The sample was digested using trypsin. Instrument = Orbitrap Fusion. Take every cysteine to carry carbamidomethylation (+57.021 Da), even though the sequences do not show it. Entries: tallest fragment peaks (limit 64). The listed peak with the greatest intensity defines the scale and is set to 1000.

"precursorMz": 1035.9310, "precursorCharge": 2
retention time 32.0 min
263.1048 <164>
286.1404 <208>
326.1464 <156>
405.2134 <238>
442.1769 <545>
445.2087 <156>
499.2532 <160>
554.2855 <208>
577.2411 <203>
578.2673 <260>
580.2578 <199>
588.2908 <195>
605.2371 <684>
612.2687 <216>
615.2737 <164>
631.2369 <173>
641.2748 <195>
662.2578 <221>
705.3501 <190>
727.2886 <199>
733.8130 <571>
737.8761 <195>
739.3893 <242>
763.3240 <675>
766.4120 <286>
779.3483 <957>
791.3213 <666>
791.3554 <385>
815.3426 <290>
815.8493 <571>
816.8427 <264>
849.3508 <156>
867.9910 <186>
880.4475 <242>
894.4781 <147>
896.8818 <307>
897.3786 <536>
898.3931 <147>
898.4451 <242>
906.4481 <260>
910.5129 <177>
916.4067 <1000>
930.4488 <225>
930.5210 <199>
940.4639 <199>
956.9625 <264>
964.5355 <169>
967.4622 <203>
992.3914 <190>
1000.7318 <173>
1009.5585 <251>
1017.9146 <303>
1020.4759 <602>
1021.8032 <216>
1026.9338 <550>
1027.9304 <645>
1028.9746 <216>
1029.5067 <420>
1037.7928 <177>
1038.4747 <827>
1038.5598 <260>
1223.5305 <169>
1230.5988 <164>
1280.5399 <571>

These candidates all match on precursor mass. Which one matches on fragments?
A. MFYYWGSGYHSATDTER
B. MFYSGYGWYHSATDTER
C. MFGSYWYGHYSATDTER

A; MFYYWGSGYHSATDTER. In terms of matched b and y ions, the counts are 13 for A, 7 for B and 4 for C.

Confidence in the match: very high
Annotation: 405.2134 y3; 442.1769 b3; 577.2411 a4; 605.2371 b4; 612.2687 y11^2; 733.8130 y13^2; 763.3240 a5; 779.3483 y7; 791.3213 b5; 815.3426 y14^2; 896.8818 y15^2; 897.3786 y15^2+i; 898.3931 y8-H2O; 916.4067 y8; 992.3914 b8; 1026.9338 parent-H2O^2; 1223.5305 y11; 1280.5399 y12